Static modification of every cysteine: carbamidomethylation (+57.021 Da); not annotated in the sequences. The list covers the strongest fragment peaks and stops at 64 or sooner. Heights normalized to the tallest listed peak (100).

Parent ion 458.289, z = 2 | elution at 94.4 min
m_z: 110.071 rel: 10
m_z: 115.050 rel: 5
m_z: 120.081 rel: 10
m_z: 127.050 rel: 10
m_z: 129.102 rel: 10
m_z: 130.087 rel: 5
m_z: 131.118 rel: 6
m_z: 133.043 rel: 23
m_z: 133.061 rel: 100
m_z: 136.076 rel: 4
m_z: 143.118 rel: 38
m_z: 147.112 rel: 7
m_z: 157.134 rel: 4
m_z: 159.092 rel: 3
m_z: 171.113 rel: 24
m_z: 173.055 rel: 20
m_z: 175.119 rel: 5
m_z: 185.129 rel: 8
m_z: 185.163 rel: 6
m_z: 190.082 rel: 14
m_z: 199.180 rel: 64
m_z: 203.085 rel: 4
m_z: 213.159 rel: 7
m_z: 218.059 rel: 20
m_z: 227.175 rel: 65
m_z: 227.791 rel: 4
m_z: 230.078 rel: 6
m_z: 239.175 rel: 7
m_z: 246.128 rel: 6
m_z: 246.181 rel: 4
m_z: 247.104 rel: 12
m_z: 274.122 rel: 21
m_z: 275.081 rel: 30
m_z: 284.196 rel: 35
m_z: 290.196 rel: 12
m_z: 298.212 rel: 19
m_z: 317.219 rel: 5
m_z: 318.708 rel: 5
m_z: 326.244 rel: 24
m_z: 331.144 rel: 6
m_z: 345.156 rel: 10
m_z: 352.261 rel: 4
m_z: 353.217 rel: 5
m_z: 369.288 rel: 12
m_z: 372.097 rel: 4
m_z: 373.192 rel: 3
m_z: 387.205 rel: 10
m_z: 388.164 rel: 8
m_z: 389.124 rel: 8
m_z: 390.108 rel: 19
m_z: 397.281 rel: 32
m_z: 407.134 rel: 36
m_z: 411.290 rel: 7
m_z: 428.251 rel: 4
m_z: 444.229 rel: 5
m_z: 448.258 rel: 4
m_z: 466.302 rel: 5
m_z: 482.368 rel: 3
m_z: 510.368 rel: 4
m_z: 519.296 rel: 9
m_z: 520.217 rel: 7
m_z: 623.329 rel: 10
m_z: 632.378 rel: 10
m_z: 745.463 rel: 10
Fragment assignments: y1 +K 147.11; y2 +V 246.18; y3 +A 317.22; y4 +M 448.26; y5 +A 519.30; y6 +L 632.38; y7 +L 745.46; b2 +AV 171.11; b3 +L 284.20; b4 +L 397.28; y1-H2O 129.10; y1-NH3 130.09; a2 143.12; a4 369.29; int. AMA 274.12; int. LLA 298.21; int. VLL 326.24; int. AMAV 373.19; int. LAMA 387.21
Matches:
#1 AVLLAMAVK (firm, 99%)
Modified residues: none | Molecular formula: C42H78N10O10S | Calculated mass: 914.5623 Da | Backbone bonds with an ion: 7 of 8 | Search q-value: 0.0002 | Organism: Mus musculus | Stretches of unproven order: A1-V2

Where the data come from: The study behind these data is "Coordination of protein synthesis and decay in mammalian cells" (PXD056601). The sample analysed here came from Mus musculus. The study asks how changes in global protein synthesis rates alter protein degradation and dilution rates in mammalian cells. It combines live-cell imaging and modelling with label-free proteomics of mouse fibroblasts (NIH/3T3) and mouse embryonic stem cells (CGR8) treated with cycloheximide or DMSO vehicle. Proteolysis: trypsin. MS2 spectra: HCD, acquired on Orbitrap Exploris 480.